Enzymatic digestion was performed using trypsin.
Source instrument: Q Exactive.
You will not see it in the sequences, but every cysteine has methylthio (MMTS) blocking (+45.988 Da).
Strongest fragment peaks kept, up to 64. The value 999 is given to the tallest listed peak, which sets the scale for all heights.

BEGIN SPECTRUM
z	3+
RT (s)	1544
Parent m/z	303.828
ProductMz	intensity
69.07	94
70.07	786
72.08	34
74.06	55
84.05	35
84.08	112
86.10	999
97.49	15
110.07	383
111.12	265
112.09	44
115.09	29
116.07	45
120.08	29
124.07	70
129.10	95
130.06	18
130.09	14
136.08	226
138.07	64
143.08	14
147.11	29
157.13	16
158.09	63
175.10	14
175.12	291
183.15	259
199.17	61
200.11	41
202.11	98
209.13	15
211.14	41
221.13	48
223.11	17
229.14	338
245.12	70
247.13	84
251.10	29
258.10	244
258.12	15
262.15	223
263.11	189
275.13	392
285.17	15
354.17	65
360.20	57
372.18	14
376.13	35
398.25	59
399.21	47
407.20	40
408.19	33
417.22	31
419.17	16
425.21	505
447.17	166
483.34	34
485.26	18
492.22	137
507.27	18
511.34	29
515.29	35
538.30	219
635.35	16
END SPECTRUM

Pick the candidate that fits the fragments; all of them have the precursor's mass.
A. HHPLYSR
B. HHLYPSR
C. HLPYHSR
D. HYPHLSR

Best fit: A
In terms of matched b and y ions, the counts are 9 for A, 5 for B, 4 for C and 2 for D.

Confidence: very high
Peak identities: [(70.07, "P immonium"), (86.10, "L/I immonium"), (110.07, "H immonium"), (112.09, "R-NH3 immonium"), (136.08, "Y immonium"), (138.07, "b2^2"), (158.09, "y1-NH3"), (175.12, "y1"), (183.15, "internal PL-CO"), (211.14, "internal PL"), (223.11, "internal YS-CO"), (245.12, "y2-NH3"), (247.13, "a2"), (251.10, "internal YS"), (262.15, "y2"), (275.13, "b2"), (354.17, "b3-H2O"), (372.18, "b3"), (407.20, "y3-H2O"), (408.19, "y3-NH3"), (425.21, "y3"), (485.26, "b4"), (538.30, "y4"), (635.35, "y5")]